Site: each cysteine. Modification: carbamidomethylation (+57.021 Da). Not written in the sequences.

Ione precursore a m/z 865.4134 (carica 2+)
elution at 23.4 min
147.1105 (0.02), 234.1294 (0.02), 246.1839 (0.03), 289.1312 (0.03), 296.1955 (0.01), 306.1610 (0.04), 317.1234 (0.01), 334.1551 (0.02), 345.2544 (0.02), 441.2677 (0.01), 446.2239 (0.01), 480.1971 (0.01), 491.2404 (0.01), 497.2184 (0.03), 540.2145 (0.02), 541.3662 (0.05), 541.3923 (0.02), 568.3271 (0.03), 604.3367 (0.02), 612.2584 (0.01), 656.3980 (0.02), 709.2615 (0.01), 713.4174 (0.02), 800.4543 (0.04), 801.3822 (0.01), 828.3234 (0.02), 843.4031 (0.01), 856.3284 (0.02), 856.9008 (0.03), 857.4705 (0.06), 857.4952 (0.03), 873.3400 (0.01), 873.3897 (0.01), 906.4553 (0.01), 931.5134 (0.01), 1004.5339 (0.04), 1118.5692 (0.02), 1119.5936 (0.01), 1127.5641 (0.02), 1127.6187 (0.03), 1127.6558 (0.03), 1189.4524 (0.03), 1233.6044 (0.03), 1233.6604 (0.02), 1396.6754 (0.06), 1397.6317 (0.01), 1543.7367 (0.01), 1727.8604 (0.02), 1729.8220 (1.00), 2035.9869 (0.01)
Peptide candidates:
1. WFYDNFGSGDPVVVK (99%)
Modifications: none; Chemical formula: C83H112N18O23; Precursor mass error: -1.5 ppm; Intensity explained: 76%; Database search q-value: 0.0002
Fragment ions: parent at 1729.8220, y9 at 857.4705, y13 at 1396.6754, y5 at 541.3662, a2 at 306.1610, y10 at 1004.5339, y8 at 800.4543, b10 at 1189.4524, y12 at 1233.6044, b3 at 497.2184, parent-NH3++ at 856.9008, y2 at 246.1839, b2 at 334.1551, y3 at 345.2544, y11 at 1118.5692, y7 at 713.4174, y1 at 147.1105, y6 at 656.3980, b6-NH3 at 856.3284, b5-NH3 at 709.2615, y14 at 1543.7367, b6 at 873.3400, int(PVV) at 296.1955

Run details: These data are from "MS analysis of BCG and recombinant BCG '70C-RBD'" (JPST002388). Sauton medium cultures; culture filtrate and cell lysate separated by SDS-PAGE; 40 and 60 kDa bands excised, reduced, alkylated, in-gel trypsin digestion; nanoLC on TripleTOF 5600+ in data-dependent mode. Sample conditions: organism: Mycobacterium bovis BCG; medium: Sauton medium; extract: SDS-PAGE gel band, in-gel trypsin digest. Protease used: trypsin. Acquisition was done on TripleTOF 5600.